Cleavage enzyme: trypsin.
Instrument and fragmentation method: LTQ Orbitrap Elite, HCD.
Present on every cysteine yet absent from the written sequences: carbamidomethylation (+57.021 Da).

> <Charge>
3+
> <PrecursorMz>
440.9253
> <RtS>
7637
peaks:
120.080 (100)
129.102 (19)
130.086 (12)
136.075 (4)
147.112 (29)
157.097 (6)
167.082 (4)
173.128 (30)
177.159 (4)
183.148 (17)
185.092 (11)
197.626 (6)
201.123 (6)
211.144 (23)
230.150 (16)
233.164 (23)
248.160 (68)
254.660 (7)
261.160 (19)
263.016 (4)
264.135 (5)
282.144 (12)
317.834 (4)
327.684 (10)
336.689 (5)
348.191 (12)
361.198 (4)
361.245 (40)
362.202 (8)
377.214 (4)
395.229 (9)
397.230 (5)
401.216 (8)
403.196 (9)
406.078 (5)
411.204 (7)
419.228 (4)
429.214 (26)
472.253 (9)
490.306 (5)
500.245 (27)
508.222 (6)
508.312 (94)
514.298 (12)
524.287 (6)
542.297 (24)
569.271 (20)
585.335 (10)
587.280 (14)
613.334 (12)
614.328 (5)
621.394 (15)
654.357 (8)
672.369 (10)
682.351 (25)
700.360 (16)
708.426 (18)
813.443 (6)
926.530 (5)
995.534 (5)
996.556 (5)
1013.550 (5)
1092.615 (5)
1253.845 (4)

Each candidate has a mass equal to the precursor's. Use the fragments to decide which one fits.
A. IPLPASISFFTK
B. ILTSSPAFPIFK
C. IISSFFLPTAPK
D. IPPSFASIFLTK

D
The number of matched b and y ions is 6 for A, 1 for B, 1 for C and 15 for D.

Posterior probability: 99%
Marked peaks: 120.080 = imm. F, 129.102 = y1-H2O, 130.086 = y1-NH3, 147.112 = y1, 157.097 = int(PS-CO), 167.082 = int(PS-H2O), 173.128 = int(SI-CO), 183.148 = a2, 185.092 = int(PS), 201.123 = int(SI), 211.144 = b2, 230.150 = y2-H2O, 233.164 = int(IF-CO), 248.160 = y2, 254.660 = y4++, 261.160 = int(IF), 264.135 = int(PPS-H2O), 282.144 = int(PPS), 348.191 = int(SIF), 361.245 = y3, 377.214 = b4-H2O, 395.229 = b4, 403.196 = int(PSFA), 419.228 = int(FASI), 429.214 = int(PPSF), 490.306 = y4-H2O, 500.245 = int(PPSFA), 508.312 = y4, 514.298 = a5, 524.287 = b5-H2O, 542.297 = b5, 585.335 = a6, 587.280 = int(PPSFAS), 613.334 = b6, 621.394 = y5, 672.369 = a7, 682.351 = b7-H2O, 700.360 = b7, 708.426 = y6, 813.443 = b8, 926.530 = y8, 1013.550 = y9, 1092.615 = y10-H2O